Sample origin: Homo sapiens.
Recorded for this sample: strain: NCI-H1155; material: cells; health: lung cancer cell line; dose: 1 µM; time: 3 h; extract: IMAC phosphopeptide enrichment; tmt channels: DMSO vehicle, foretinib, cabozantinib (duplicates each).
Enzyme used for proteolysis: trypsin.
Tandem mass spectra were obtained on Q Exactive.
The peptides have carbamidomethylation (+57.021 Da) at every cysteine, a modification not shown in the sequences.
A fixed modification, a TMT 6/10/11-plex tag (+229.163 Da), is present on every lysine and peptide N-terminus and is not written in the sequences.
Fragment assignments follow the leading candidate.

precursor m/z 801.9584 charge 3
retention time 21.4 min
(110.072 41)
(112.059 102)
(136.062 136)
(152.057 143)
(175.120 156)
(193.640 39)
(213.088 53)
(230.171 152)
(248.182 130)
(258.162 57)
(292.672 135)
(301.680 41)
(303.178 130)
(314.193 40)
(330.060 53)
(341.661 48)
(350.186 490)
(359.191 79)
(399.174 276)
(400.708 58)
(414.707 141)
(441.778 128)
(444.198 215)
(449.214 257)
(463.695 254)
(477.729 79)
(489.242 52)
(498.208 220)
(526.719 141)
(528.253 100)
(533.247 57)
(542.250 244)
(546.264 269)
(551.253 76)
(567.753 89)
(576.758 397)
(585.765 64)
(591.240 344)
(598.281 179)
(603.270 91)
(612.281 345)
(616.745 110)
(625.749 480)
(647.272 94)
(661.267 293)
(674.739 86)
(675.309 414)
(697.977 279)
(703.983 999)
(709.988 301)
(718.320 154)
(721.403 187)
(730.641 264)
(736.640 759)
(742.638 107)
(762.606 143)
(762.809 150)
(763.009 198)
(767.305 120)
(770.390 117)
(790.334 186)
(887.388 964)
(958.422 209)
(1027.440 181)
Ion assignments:
mz,ion
175.12,y1 +R
303.18,y3 +GA
489.24,y5 +GE
546.26,y6 +G
675.31,y7 +E
790.33,y8 +D
887.39,y9 +P
444.20,y9^2+
958.42,y10 +A
193.64,b1^2+ +R
258.16,b2^2+ +E
341.66,b3^2+ +S(ph)
399.17,b4^2+ +D
463.70,b5^2+ +E
528.25,y6-18
1027.44,y11-98
292.67,b3-98^2+
350.19,b4-98^2+
414.71,b5-98^2+
498.21,b6-98^2+
526.72,b7-98^2+
591.24,b8-98^2+
674.74,b9-98^2+
230.17,whole tag
First choice: RES(ph)DES(ph)GES(ph)APDEGGEGAR
Estimated probability: 99%
Also possible: n/a
Chemical formula: C81[13C]4H138N26[15N]O48P3
Calculated mass: 2402.8505 Da
Intensity explained: 41%
Protein match: Autophagy-related protein 9A (ATG9A, Q7Z3C6)
Protein positions: 733-751
Observed mass: 2402.853 Da
Stretches of unproven order: S6-S9, G15-E16, G17-A18